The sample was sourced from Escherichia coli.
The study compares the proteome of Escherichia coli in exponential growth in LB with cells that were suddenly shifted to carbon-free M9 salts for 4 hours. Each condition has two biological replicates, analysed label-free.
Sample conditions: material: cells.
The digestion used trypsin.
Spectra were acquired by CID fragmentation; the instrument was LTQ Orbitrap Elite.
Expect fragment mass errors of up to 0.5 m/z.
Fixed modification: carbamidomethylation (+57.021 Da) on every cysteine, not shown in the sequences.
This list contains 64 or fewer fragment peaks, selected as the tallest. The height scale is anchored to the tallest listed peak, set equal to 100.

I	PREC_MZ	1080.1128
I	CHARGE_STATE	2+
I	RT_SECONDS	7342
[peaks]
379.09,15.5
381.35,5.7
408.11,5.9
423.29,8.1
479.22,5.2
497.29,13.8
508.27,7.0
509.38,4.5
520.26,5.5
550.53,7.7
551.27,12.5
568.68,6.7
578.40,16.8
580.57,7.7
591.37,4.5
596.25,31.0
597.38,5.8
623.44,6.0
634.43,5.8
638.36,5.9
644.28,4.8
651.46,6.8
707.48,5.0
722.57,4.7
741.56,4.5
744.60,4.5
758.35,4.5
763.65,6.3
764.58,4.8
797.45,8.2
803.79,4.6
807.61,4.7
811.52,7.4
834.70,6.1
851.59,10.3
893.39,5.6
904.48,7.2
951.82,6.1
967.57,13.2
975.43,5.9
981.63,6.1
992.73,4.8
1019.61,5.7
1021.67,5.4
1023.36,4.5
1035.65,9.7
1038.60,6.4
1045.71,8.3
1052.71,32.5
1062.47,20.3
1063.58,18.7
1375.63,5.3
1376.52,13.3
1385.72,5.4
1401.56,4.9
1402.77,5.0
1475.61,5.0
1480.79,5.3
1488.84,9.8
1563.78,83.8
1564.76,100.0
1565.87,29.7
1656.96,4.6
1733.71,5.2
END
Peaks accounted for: 408.11 b5-H2O, 479.22 b6-H2O, 497.29 b6, 578.40 b7-H2O, 596.25 b7, 597.38 b7 M+1, 758.35 y8, 981.63 y11-H2O, 1035.65 y23-H2O²⁺, 1401.56 b16, 1488.84 b17, 1563.78 y17, 1564.76 y17 M+1
Rank 1: APSVAAVPPVEAAAAVSPLASGVK
Probability: 60%
Other possibilities: another sequence or form, 40%